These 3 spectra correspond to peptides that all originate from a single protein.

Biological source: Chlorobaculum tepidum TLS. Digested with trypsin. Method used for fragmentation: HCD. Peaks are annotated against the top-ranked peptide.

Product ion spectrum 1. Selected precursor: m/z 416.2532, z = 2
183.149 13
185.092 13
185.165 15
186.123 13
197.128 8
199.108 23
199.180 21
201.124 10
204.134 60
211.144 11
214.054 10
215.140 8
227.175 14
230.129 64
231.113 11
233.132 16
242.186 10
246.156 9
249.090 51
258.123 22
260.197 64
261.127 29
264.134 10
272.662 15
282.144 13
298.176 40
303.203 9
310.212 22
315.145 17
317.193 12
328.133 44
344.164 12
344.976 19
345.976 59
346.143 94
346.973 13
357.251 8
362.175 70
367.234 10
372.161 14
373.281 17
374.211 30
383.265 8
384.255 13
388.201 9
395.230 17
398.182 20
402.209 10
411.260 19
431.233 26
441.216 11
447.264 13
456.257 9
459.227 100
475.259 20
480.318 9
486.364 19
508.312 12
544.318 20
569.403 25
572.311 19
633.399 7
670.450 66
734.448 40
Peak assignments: [(199.11, "b2"), (242.19, "y2-H2O"), (260.20, "y2"), (282.14, "b3-CH4SO"), (328.13, "b3-H2O"), (344.16, "internal TM[Oxidation]L-H2O"), (346.14, "b3"), (362.18, "internal TM[Oxidation]L"), (373.28, "y3"), (374.21, "internal M[Oxidation]LI"), (384.26, "precursor-CH4SO++"), (395.23, "b4-CH4SO"), (431.23, "a4"), (441.22, "b4-H2O"), (459.23, "b4"), (475.26, "internal TM[Oxidation]LI"), (486.36, "y4"), (508.31, "b5-CH4SO"), (544.32, "a5"), (569.40, "y5-CH4SO"), (572.31, "b5"), (633.40, "y5"), (670.45, "y6-CH4SO"), (734.45, "y6")]
Interpretation: PTM[Oxidation]LIIK - 99%

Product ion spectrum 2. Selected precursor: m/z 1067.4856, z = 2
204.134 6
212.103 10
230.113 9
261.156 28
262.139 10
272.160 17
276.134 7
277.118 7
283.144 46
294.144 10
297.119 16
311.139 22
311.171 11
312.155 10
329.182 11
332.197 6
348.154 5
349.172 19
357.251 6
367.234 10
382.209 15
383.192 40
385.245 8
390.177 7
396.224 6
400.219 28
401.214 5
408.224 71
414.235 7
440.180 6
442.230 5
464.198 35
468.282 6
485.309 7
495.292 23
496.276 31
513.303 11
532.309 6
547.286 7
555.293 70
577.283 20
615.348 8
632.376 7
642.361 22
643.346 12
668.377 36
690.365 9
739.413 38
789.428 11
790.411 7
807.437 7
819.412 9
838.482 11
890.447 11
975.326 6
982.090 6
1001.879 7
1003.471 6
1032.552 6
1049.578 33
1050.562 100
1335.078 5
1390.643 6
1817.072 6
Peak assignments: [(262.14, "y2"), (283.14, "a2"), (311.14, "b2"), (349.17, "y3"), (440.18, "b3"), (464.20, "y4"), (577.28, "y5"), (690.37, "y6"), (819.41, "y7"), (890.45, "y8"), (1390.64, "y12-NH3")]
Interpretation: YFEATDQNFQAEILN[Deamidated]SDK - 99%

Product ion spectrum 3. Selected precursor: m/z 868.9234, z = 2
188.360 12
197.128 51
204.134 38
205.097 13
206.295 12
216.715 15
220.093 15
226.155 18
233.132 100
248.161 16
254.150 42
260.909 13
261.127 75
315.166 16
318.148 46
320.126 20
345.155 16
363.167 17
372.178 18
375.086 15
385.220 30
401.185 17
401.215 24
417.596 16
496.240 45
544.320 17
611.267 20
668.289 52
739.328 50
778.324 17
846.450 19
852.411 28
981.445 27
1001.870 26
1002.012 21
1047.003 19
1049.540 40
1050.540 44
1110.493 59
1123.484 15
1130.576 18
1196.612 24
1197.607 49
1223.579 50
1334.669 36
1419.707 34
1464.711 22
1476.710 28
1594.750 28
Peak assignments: [(197.13, "b2-CH4SO"), (204.13, "y2"), (233.13, "a2"), (254.15, "b3-CH4SO"), (261.13, "b2"), (315.17, "y3-H2O"), (318.15, "b3"), (372.18, "internal IEE"), (496.24, "y4"), (611.27, "y5"), (668.29, "y6"), (739.33, "y7"), (852.41, "y8"), (981.45, "y9"), (1110.49, "y10"), (1223.58, "y11"), (1419.71, "y13"), (1476.71, "y14")]
Interpretation: M[Oxidation]LGPVIEELAGDYEGK - 99%

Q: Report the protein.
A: Thioredoxin 2 (trx2, Q8KE49).

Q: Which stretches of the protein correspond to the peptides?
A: YFEATDQNFQAEILNSDK (5-22), MLGPVIEELAGDYEGK (38-53), PTMLIIK (77-83).

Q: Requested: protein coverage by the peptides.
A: Covered: 41 of 109 residues = 38%.